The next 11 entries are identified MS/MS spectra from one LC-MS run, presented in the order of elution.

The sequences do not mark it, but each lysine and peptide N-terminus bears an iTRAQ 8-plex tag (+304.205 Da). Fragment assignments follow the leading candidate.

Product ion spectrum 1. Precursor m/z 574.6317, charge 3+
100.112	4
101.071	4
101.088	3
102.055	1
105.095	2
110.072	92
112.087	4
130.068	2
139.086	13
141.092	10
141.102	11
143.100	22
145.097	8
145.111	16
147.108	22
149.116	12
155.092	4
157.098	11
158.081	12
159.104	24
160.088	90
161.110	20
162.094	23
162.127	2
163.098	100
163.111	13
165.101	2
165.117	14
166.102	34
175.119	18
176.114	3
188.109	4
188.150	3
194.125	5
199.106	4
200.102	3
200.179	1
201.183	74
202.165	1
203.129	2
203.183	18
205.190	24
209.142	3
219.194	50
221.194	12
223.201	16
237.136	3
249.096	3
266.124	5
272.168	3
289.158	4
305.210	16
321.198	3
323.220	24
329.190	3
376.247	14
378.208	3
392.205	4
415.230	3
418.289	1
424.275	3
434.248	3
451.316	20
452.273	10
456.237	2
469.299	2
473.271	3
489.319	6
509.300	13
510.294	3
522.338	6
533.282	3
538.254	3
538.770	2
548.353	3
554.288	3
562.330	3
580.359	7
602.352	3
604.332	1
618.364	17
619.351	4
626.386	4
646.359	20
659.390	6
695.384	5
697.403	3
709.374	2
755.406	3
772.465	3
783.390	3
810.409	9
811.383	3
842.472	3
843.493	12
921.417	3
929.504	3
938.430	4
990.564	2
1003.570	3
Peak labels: 451.32 y1 +K | 580.36 y2 +E | 695.38 y3 +D | 810.41 y4 +D | 509.30 b2 +FG | 646.36 b3 +H | 456.24 b5++ +HQ | 618.36 a3 | 101.07 immonium Q | 102.06 immonium E | 110.07 immonium H | 305.21 intact tag
First choice: FGHHQDDEK isolated at M+1, 90%
Monoisotopic mass: 1719.8790 Da; Cleavages seen: 6 of 8

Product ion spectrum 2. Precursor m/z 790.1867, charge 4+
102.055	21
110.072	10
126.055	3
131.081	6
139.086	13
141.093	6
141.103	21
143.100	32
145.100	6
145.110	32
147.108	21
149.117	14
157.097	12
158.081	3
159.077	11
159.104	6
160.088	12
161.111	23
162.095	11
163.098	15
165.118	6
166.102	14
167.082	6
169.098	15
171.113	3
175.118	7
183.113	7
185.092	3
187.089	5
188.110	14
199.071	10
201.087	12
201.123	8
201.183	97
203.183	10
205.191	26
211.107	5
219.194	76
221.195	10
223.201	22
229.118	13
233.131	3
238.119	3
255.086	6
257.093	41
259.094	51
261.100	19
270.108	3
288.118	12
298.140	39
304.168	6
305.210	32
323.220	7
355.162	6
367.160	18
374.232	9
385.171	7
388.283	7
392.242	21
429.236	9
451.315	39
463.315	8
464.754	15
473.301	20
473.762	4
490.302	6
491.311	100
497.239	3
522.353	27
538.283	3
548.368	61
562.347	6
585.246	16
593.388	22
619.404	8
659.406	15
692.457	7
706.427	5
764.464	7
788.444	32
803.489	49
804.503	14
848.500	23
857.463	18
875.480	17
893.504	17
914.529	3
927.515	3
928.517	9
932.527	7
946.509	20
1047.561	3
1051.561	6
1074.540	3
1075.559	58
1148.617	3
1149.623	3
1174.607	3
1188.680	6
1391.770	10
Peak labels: 451.32 y1 +K | 548.37 y2 +P | 619.40 y3 +A | 706.43 y4 +S | 803.49 y5 +P | 932.53 y6 +E | 848.50 y10++ | 927.52 y12++ +SA | 392.24 b1 +S | 491.31 b2 +V | 659.41 b4 +PA | 788.44 b5 +E | 875.48 b6 +S | 946.51 b7 +A | 1075.56 b8 +E | 1174.61 b9 +V | 914.53 y6-H2O | 473.30 b2-H2O | 857.46 b6-H2O | 928.52 b7-H2O | 463.32 a2 | 1047.56 a8 | 270.11 internal AES-H2O | 288.12 internal AES | 298.14 internal PAE | 385.17 internal PAES | 585.25 internal PAESAE | 893.50 internal PSFKE | 102.06 immonium E | 305.21 intact tag
First choice: SVPAESAEVESAPSFKEPSAPK isolated at M+1, 99%
Monoisotopic mass: 3155.7118 Da; Cleavages seen: 16 of 21

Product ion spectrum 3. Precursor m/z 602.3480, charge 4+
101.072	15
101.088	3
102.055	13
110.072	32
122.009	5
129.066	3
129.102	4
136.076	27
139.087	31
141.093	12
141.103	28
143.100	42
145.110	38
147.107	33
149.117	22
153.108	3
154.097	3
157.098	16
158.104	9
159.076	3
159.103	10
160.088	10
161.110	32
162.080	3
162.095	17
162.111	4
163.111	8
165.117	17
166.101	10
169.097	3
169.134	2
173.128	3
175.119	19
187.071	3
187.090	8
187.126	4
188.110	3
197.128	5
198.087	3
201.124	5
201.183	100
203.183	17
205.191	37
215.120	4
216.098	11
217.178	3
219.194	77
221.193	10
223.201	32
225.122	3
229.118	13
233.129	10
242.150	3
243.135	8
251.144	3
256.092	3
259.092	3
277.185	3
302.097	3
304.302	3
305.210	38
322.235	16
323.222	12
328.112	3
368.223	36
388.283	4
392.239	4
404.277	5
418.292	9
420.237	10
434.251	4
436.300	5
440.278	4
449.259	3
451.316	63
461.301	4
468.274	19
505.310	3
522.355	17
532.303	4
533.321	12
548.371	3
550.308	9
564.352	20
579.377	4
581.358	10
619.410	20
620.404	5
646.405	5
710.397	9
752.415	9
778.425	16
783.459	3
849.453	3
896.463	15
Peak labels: 451.32 y1 +K | 522.36 y2 +A | 619.41 y3 +P | 468.27 b1 +Y | 581.36 b2 +L | 710.40 b3 +E | 896.46 b5 +AD | 440.28 a1 | 102.06 immonium E | 136.08 immonium Y | 305.21 intact tag
First choice: YLEADLDETKPAK isolated at M+1, 85%; or other, 15%
Monoisotopic mass: 2404.3618 Da; Cleavages seen: 7 of 12; Taxon: Acanthochromis polyacanthus

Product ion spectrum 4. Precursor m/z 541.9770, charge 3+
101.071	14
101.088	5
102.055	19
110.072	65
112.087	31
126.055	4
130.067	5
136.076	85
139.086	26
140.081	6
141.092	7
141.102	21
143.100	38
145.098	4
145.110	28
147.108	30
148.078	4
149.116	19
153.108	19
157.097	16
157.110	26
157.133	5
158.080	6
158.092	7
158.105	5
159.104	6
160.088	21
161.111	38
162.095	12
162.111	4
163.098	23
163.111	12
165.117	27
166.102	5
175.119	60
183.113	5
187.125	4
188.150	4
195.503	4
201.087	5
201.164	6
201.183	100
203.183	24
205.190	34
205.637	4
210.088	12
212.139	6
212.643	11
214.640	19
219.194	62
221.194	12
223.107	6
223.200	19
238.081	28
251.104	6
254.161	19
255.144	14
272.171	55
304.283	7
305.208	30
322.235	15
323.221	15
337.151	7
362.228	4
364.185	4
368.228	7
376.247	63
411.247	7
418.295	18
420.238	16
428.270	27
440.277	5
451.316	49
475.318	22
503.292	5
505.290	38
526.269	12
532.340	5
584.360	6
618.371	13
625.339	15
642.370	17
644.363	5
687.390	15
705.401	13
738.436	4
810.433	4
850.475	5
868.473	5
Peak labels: 175.12 y1 +R | 272.17 y2 +P | 428.27 y3 +R | 214.64 y3++ | 642.37 y5 +VD | 376.25 b1 +A | 505.29 b2 +E | 618.37 b3 +L | 705.40 b4 +S | 868.47 b5 +Y | 157.11 y1-H2O | 158.09 y1-NH3 | 254.16 y2-H2O | 255.14 y2-NH3 | 411.25 y3-NH3 | 526.27 y4-NH3 | 625.34 y5-NH3 | 738.44 y6-NH3 | 687.39 b4-H2O | 850.48 b5-H2O | 364.19 internal LSY | 102.06 immonium E | 112.09 immonium R-NH3 | 136.08 immonium Y
First choice: AELSYLVDRPR isolated at M+1, 99%
Monoisotopic mass: 1621.9095 Da; Cleavages seen: 9 of 10

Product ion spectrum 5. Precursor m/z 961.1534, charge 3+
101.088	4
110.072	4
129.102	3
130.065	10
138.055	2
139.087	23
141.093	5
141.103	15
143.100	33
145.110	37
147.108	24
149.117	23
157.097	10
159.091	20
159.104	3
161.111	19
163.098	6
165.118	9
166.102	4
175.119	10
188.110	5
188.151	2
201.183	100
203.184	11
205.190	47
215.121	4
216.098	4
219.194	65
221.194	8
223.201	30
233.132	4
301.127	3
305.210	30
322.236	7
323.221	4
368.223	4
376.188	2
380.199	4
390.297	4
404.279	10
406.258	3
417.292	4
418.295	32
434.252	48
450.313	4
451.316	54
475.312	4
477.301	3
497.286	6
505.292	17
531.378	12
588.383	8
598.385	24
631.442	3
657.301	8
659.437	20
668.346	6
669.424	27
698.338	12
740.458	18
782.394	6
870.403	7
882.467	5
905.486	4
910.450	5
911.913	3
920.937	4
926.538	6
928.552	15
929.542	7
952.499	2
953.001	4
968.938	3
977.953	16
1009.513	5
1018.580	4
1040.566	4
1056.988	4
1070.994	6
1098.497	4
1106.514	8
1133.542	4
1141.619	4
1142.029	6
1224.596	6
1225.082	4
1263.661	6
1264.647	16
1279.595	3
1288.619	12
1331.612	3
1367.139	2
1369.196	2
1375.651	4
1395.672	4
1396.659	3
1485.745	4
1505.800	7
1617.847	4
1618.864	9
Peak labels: 451.32 y1 +K | 598.39 y2 +F | 669.42 y3 +A | 740.46 y4 +A | 926.54 y5 +W | 1040.57 y6 +N | 1141.62 y7 +T | 1485.75 y10 +NTE | 434.25 b1 +E | 505.29 b2 +A | 668.35 b3 +Y | 782.39 b4 +N | 910.45 b5 +Q | 1009.51 b6 +V | 1395.67 b9 +RDD | 698.34 b9++ | 870.40 b12++ +NTE | 920.94 b13++ +T | 977.95 b14++ +N | 1070.99 b15++ +W | 1106.51 b16++ +A | 1142.03 b17++ +A | 911.91 b13-H2O++ | 968.94 b14-H2O++ | 406.26 a1 | 477.30 a2 | 159.09 immonium W | 305.21 intact tag
First choice: EAYNQVRDDNTETNWAAFK isolated at M+1, 99%
Monoisotopic mass: 2879.4300 Da; Cleavages seen: 14 of 18; Taxon: Acanthochromis polyacanthus

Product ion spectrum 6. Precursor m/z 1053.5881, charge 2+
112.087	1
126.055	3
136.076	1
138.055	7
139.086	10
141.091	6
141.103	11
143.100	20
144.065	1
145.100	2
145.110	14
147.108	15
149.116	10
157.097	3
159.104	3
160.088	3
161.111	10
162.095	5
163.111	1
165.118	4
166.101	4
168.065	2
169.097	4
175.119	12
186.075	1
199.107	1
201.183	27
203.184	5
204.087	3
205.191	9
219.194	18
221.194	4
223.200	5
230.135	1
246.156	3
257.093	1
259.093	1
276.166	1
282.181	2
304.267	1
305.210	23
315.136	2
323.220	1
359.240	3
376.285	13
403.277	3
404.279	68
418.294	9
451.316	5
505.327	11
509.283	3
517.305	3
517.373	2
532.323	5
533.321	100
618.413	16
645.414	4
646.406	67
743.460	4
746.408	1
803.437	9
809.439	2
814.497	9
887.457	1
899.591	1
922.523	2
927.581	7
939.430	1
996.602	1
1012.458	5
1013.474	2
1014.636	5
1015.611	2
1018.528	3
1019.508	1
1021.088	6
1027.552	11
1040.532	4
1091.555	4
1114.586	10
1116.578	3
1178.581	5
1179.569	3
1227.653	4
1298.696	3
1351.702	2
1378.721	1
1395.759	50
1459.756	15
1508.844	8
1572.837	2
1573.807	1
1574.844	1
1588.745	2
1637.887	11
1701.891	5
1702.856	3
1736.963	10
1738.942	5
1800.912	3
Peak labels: 175.12 y1 +R | 246.16 y2 +A | 359.24 y3 +I | 517.31 y5 +GT | 746.41 y7 +QT | 1091.56 y10 +PTM(+15.99) | 1178.58 y11 +S | 1459.76 y14 +PAL | 1572.84 y15 +L | 1701.89 y16 +E | 404.28 b1 +V | 533.32 b2 +E | 646.41 b3 +L | 743.46 b4 +P | 814.50 b5 +A | 927.58 b6 +L | 1027.55 y10-CH4SO | 1114.59 y11-CH4SO | 1395.76 y14-CH4SO | 1508.84 y15-CH4SO | 1637.89 y16-CH4SO | 996.60 b7-H2O | 376.29 a1 | 505.33 a2 | 618.41 a3 | 899.59 a6 | 1021.09 precursor-CH4SO++ | 141.10 internal PA-CO | 169.10 internal PA | 199.11 internal PT | 282.18 internal LPA | 112.09 immonium R-NH3 | 305.21 intact tag
First choice: VELPALSPTM(+15.99)QTGTIAR isolated at M+1, 99%
Monoisotopic mass: 2104.1505 Da; Cleavages seen: 12 of 16

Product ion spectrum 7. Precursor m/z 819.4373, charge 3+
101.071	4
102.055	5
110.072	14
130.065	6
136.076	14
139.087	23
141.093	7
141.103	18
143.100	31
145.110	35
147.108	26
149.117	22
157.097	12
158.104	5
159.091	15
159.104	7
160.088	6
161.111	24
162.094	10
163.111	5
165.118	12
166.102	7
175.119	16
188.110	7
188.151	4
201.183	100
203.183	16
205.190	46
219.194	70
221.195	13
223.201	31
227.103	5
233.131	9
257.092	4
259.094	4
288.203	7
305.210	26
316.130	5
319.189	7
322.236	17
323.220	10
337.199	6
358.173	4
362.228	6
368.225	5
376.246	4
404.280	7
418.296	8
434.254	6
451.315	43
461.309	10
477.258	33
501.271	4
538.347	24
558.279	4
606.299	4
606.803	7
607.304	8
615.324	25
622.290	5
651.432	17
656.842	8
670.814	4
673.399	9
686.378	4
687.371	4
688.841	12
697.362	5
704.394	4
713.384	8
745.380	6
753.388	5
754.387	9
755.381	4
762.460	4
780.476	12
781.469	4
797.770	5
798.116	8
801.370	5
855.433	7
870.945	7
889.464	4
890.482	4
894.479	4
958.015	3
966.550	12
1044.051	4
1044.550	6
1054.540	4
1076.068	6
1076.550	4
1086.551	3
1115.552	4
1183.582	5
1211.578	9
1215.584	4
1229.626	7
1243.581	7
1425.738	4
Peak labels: 451.32 y1 +K | 538.35 y2 +S | 651.43 y3 +L | 780.48 y4 +E | 966.55 y5 +W | 362.23 b1 +G | 477.26 b2 +D | 704.39 b4 +AR | 501.27 b7++ +PAE | 1229.63 b9 +ID | 615.32 b9++ | 688.84 b10++ +M(+15.99) | 745.38 b11++ +I | 762.46 y4-H2O | 686.38 b4-H2O | 687.37 b4-NH3 | 606.80 b9-NH3++ | 797.77 precursor-CH4SO+++ | 102.06 immonium E | 159.09 immonium W | 305.21 intact tag | 607.30 b9-NH3++ isotope
First choice: GDARPAEIDM(+15.99)IWELSK isolated at M+1, 99%
Monoisotopic mass: 2454.3038 Da; Cleavages seen: 11 of 15; Taxon: Acanthochromis polyacanthus

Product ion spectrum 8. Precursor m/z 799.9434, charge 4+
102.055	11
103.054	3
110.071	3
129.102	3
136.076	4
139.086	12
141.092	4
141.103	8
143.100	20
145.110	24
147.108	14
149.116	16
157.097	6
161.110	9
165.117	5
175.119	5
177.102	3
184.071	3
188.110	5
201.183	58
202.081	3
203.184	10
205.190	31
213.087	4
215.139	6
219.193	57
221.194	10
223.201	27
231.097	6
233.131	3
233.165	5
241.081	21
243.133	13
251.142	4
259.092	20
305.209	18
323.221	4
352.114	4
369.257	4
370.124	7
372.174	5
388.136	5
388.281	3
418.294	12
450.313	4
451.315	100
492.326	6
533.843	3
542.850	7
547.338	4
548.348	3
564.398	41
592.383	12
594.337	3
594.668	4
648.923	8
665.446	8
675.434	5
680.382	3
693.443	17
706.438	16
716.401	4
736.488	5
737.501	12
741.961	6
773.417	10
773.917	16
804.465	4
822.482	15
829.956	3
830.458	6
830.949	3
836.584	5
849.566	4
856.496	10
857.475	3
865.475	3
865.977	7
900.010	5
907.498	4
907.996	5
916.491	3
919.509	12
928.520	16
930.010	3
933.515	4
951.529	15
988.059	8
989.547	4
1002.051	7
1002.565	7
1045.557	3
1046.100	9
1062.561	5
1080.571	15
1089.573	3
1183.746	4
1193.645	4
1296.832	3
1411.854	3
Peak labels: 451.32 y1 +K | 564.40 y2 +L | 693.44 y3 +E | 822.48 y4 +E | 951.53 y5 +E | 1080.57 y6 +E | 1193.65 y7 +I | 737.50 b1 +K | 369.26 b1++ | 836.58 b2 +V | 492.33 b3++ +F | 542.85 b4++ +T | 1183.75 b5 +V | 592.38 b5++ | 1296.83 b6 +L | 648.92 b6++ | 1411.85 b7 +D | 706.44 b7++ | 741.96 b8++ +A | 856.50 b10++ +DN | 900.01 b11++ +S | 928.52 b12++ +G | 1002.05 b13++ +F | 675.43 y3-H2O | 804.47 y4-H2O | 933.52 y5-H2O | 1062.56 y6-H2O | 533.84 b4-H2O++ | 919.51 b12-H2O++ | 370.12 internal EEE-H2O | 372.17 internal IEE | 388.14 internal EEE | 102.06 immonium E | 305.21 intact tag
First choice: KVFTVLDADNSGFIEEEELK isolated at M+1, 99%
Monoisotopic mass: 3194.7479 Da; Cleavages seen: 18 of 19; Taxon: Acanthochromis polyacanthus

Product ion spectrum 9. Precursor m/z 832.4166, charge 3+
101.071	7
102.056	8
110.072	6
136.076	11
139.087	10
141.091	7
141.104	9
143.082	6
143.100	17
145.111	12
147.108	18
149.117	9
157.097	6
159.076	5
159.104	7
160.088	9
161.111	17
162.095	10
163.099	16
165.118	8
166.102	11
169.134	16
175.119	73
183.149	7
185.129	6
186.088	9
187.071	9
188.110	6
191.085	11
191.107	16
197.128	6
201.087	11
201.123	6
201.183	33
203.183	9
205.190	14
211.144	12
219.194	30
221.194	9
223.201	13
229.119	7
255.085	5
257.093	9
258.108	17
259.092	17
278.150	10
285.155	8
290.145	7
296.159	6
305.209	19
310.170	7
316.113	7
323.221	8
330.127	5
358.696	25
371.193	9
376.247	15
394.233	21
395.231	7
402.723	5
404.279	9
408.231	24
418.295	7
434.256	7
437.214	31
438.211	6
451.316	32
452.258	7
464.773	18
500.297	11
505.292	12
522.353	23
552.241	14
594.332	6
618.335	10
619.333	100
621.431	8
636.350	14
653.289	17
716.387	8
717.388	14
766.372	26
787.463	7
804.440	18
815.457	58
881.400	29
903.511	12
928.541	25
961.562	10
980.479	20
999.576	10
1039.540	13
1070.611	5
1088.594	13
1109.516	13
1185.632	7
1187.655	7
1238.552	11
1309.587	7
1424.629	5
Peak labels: 175.12 y1 +R | 290.15 y2 +D | 437.21 y3 +F | 552.24 y4 +D | 653.29 y5 +T | 766.37 y6 +L | 881.40 y7 +D | 1109.52 y9 +EV | 1238.55 y10 +E | 1309.59 y11 +A | 1424.63 y12 +D | 376.25 b1 +A | 505.29 b2 +E | 619.33 b3 +N | 716.39 b4 +P | 815.46 b5 +V | 928.54 b6 +I | 999.58 b7 +A | 1070.61 b8 +A | 1185.63 b9 +D | 787.46 a5 | 258.11 internal AAD | 316.11 internal DAE | 330.13 internal AEE | 371.19 internal IAAD | 102.06 immonium E | 717.39 b4 isotope
First choice: AENPVIAADAEEVDLTDFDR isolated at M+1, 99%
Monoisotopic mass: 2493.2178 Da; Cleavages seen: 18 of 19; Taxon: Acanthochromis polyacanthus

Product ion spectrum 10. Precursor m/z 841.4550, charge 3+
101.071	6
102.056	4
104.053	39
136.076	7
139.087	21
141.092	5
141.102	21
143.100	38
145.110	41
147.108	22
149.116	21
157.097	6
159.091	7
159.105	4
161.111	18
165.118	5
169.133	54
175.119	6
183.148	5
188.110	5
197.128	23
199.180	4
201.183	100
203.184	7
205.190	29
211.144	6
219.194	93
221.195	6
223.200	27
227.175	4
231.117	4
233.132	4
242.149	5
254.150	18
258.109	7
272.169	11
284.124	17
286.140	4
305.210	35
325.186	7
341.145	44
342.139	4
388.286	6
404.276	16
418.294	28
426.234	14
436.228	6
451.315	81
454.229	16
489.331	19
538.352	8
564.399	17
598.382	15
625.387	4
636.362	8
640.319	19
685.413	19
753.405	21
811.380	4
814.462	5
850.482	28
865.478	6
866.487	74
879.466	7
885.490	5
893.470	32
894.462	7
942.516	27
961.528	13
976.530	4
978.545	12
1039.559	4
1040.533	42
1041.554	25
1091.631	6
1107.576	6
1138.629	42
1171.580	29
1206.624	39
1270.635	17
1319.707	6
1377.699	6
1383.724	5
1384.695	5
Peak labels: 451.32 y1 +K | 598.38 y2 +F | 685.41 y3 +S | 814.46 y4 +E | 885.49 y5 +A | 942.52 y6 +G | 1138.63 y8 +PV | 879.47 y13++ | 418.29 b1 +L | 489.33 b2 +A | 636.36 b3 +M(+15.99) | 893.47 b5 +QE | 1040.53 b6 +F | 1171.58 b7 +M | 1270.64 b8 +V | 1383.72 b9 +L | 976.53 b6-CH4SO | 1107.58 b7-CH4SO | 254.15 internal PVG | 258.11 internal GAE | 325.19 internal PVGA | 454.23 internal PVGAE | 101.07 immonium Q | 102.06 immonium E | 104.05 immonium M | 305.21 intact tag
First choice: LAM(+15.99)QEFMVLPVGAESFK isolated at M+1, 99%
Monoisotopic mass: 2520.3582 Da; Cleavages seen: 15 of 16

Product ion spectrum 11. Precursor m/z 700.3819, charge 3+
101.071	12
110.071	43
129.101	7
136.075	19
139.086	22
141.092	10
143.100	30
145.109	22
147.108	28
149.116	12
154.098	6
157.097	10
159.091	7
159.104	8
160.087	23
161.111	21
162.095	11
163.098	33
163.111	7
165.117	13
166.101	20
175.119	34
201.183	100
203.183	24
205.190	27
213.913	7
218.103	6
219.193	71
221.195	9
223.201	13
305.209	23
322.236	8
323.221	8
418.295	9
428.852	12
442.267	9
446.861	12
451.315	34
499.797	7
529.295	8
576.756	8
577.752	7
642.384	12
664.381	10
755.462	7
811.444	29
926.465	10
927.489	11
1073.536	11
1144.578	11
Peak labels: 175.12 y1 +R | 664.38 y5 | 811.44 y6 +F | 926.47 y7 +D | 1073.54 y8 +F | 1144.58 y9 +A | 442.27 b1 +H | 529.30 b2 +S | 642.38 b3 +L | 755.46 b4 +L | 101.07 immonium Q | 110.07 immonium H | 305.21 intact tag
First choice: HSLLAQAFDFQTFLR isolated at M+1, 90%; or HSLLAQ(+0.98)AFDFQTFLR, 5%
Monoisotopic mass: 2097.1314 Da; Cleavages seen: 10 of 14

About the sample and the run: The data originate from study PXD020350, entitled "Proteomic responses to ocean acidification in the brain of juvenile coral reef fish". The sample derives from Acanthochromis polyacanthus. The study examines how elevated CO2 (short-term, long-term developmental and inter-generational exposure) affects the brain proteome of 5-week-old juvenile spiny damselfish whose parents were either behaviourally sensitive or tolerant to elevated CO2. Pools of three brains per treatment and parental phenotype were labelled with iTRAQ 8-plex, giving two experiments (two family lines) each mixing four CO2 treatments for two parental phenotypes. Sample conditions: material: whole brain; time: juvenile, 5 weeks old; extract: protein, tryptic peptides, SCX fractionated; mixed channels: control and elevated CO2 (short-term, long-term, inter-generational) for sensitive and tolerant parental phenotypes. Peptides were generated by digestion with trypsin. Run on Q Exactive HF.